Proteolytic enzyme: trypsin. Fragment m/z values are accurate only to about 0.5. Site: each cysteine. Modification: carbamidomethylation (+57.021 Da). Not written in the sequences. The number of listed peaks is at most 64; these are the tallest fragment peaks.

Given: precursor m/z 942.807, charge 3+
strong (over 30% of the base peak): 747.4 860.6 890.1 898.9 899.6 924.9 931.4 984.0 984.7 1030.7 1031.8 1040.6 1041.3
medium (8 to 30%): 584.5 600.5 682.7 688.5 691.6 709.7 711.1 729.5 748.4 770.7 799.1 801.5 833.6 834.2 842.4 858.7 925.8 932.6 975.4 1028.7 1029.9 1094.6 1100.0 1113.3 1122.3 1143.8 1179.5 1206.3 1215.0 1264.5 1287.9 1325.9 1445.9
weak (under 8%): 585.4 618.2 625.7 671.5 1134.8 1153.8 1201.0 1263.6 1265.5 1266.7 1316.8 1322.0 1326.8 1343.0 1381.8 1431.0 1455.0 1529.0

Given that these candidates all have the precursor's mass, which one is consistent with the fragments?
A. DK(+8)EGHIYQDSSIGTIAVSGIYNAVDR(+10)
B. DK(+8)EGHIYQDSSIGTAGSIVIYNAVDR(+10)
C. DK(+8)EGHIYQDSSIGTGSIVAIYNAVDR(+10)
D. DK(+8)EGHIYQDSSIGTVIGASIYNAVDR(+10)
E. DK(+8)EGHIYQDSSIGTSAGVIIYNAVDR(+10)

Choose C, DK(+8)EGHIYQDSSIGTGSIVAIYNAVDR(+10).

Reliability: 99%
Ion assignments:
584.5	y5+
747.4	y6+
860.6	y7+
931.4	y8+
1030.7	y9+
1143.8	y10+
1287.9	y12+
1445.9	y14+
924.9	y18++
688.5	b6+
1094.6	b9+
1381.8	b12+
691.6	b12++
770.7	b14++
799.1	b15++
842.4	b16++
898.9	b17++
984.0	b19++
1040.6	b20++
1122.3	b21++
1179.5	b22++
1264.5	b24++
1322.0	b25++
729.5	y6-H2O+
671.5	b6-NH3+
711.1	b13-H2O++
890.1	b17-H2O++
1113.3	b21-H2O++
833.6	b7-H2O+ or b16-H2O++
1215.0	b23++ or y23-H2O++
585.4	y5+ isotope
748.4	y6+ isotope
932.6	y8+ isotope
1031.8	y9+ isotope